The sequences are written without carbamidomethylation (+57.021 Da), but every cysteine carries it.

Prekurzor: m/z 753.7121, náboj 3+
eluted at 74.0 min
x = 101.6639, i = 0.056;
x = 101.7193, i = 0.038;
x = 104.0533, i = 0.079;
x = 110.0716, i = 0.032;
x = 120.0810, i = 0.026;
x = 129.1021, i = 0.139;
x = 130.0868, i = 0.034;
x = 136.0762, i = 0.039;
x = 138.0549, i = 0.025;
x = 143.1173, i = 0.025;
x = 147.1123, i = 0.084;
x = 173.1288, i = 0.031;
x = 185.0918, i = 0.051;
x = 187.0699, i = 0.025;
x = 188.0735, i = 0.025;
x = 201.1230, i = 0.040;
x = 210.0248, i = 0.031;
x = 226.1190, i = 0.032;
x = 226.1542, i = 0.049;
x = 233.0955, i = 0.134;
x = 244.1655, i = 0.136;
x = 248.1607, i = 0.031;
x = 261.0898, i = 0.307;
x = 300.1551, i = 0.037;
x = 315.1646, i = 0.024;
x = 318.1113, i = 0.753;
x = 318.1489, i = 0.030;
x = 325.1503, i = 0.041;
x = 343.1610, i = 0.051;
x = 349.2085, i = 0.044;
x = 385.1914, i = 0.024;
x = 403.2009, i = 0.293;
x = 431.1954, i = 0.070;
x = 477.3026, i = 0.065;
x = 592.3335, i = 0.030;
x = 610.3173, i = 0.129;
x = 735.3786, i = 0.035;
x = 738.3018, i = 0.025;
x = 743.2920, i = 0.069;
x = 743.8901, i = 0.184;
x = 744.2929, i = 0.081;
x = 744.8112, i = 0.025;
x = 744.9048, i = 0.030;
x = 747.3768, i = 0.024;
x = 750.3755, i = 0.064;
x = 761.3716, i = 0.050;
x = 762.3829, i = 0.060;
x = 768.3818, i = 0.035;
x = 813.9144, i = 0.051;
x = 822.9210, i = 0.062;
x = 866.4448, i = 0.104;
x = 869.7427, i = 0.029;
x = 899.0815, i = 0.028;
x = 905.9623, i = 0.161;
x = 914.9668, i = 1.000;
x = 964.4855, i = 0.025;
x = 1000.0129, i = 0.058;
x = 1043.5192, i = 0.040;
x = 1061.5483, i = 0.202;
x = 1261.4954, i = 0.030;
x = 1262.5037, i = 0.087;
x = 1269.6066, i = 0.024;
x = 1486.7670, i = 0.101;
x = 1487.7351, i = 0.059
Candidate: MEGLPSGTPQSLPKEDDKTTK (confidence 99%)
Elemental formula: C95H159N25O36S | Intensity explained: 76% | Bonds covered: 13 of 20 | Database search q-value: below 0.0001 | Protein match: Protein piccolo (PCLO, Q9Y6V0) | Residues: 1295-1315 | Taxon: Homo sapiens | Measured neutral mass: 2258.114 Da | Stretches of unproven order: M1-E2, G7-T8, P9-L12, K14-D16
Labelled peaks:
mz,ion
104.0533,immonium M
129.1021,y1-H2O+
130.0868,y1-NH3+
147.1123,y1+
173.1288,internal-SL-CO
185.0918,internal-PS
187.0699,internal-EG
201.1230,internal-SL
226.1190,internal-PQ
226.1542,internal-PK
233.0955,a2+
248.1607,y2+
261.0898,b2+
300.1551,internal-EGL
318.1113,b3+
343.1610,internal-PSGT
349.2085,y3+
403.2009,a4+
431.1954,b4+
477.3026,y4+
592.3335,y5+
735.3786,y13-NH3++
743.8901,y13++
768.3818,b15-NH3++
813.9144,y15-H2O++
822.9210,y15++
866.4448,y16++
905.9623,y17-H2O++
914.9668,y17++
964.4855,y8+
1000.0129,y19++
1061.5483,y9+
1486.7670,y13+

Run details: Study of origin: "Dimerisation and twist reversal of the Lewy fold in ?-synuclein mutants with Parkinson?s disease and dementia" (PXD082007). Sample origin: Homo sapiens. Sample details: material: brain; extract: sarkosyl-insoluble fraction; clinical group: Parkinson's disease; method: label-free LC-MS/MS, Q Exactive Plus. Proteins were cut into peptides with trypsin. MS/MS fragmentation: HCD.